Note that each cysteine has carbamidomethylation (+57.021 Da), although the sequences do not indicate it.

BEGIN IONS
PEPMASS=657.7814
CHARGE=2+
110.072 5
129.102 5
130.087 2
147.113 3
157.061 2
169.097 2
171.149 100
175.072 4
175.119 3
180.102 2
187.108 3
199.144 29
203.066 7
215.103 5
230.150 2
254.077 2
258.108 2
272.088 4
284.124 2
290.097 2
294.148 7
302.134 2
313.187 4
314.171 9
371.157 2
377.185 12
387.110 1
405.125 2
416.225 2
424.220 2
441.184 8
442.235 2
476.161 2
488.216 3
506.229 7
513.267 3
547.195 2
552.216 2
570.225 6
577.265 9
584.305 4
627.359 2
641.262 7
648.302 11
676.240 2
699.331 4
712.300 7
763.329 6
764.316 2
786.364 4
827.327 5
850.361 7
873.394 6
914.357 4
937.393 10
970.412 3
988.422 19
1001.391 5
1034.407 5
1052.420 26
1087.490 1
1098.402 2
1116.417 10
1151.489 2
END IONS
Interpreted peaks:
129.102: y1-H2O
130.087: y1-NH3
147.113: y1
157.061: int(SS-H2O)
171.149: a2
175.072: int(SS)
187.108: int(VD-CO)
199.144: b2
203.066: int(DS)
215.103: int(VD)
230.150: y2-CH4SO
258.108: int(DAA)
272.088: int(DSS-H2O)
284.124: int(VDS-H2O)
290.097: int(DSS)
294.148: y2
302.134: int(VDS)
314.171: b3
377.185: y3-CH4SO
405.125: int(DSSD)
441.184: y3
506.229: y4-CH4SO
552.216: y4-H2O
570.225: y4
577.265: y5-CH4SO
641.262: y5
648.302: y6-CH4SO
712.300: y6
763.329: y7-CH4SO
827.327: y7
850.361: y8-CH4SO
914.357: y8
937.393: y9-CH4SO
1001.391: y9
1052.420: y10-CH4SO
1098.402: y10-H2O
1116.417: y10
1151.489: y11-CH4SO
Sequence: VVDSSDAAEM[Oxidation]M[Oxidation]K
Assignment confidence: secure
Alternative assignments: -
Chemical formula: C51H87N13O23S2 | Share of listed intensity explained: 79% | Cleavages seen: 10 of 11 | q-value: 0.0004 | Measured neutral mass: 1313.548 Da

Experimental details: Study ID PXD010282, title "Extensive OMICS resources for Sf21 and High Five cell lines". Species listed for the study: Spodoptera frugiperda and Trichoplusia ni. Experimental condition: strain: Sf21; material: cells; extract: tryptic peptides, high pH reversed-phase prefractionated; method: MaxQuant Andromeda peak list, HCD FTMS. The protease used was trypsin. Fragment peaks have been charge-reduced to 1+ wherever their charge could be determined.